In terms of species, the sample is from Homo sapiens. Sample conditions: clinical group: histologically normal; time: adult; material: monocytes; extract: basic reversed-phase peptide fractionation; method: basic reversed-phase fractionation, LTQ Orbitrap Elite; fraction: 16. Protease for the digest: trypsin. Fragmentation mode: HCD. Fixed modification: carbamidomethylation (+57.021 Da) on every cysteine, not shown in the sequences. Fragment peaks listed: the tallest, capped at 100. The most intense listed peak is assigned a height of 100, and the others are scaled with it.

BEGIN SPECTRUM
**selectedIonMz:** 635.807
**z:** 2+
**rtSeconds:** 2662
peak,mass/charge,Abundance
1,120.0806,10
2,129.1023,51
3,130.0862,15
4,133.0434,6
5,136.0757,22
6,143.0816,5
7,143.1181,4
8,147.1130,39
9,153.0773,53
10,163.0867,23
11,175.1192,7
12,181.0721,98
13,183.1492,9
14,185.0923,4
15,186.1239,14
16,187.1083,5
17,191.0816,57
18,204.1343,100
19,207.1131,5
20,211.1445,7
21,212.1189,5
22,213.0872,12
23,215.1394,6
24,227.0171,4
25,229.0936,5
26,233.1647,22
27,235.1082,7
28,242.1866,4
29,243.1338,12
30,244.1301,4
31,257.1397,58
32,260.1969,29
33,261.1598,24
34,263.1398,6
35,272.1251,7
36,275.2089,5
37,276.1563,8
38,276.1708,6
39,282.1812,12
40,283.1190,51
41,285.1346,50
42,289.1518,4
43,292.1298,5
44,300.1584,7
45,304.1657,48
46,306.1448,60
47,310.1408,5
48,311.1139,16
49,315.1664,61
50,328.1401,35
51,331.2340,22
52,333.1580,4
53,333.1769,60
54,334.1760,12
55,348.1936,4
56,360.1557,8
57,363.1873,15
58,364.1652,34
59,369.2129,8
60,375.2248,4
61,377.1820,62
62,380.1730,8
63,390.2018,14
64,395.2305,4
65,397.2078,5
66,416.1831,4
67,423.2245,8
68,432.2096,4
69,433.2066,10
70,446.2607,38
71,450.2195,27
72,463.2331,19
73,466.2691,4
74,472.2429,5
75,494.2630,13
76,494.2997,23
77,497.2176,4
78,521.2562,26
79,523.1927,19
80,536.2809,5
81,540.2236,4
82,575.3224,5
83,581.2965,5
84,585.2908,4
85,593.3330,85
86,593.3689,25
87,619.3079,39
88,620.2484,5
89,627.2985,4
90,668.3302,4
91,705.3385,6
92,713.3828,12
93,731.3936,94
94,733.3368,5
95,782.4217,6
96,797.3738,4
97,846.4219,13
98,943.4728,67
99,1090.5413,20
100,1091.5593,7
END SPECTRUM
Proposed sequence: [Carbamyl]-HFPDPLASSEK [99%]
Modified residues: carbamylation on the N-terminus | Molecular formula: C56H83N15O19 | Organism: Homo sapiens
Explained peaks:
147.11  y_1 +K
276.16  y_2 +E
363.19  y_3 +S
450.22  y_4 +S
521.26  y_5 +A
731.39  y_7 +PL
846.42  y_8 +D
943.47  y_9 +P
472.24  y_9^2
1090.54  y_10 +F
181.07  b_1 +[Carbamyl]-H
328.14  b_2 +F
540.22  b_4 +PD
129.10  y_1-H2O
130.09  y_1-NH3
432.21  y_4-H2O
713.38  y_7-H2O
463.23  y_9-H2O^2
153.08  a_1
627.30  p-NH3^2
282.18  int PLA
310.14  int PDP
360.16  int FPD
369.21  int PLAS
397.21  int DPLA
423.22  int PDPL
494.26  int PDPLA
581.30  int PDPLAS
585.29  int PLASSE
120.08  F immonium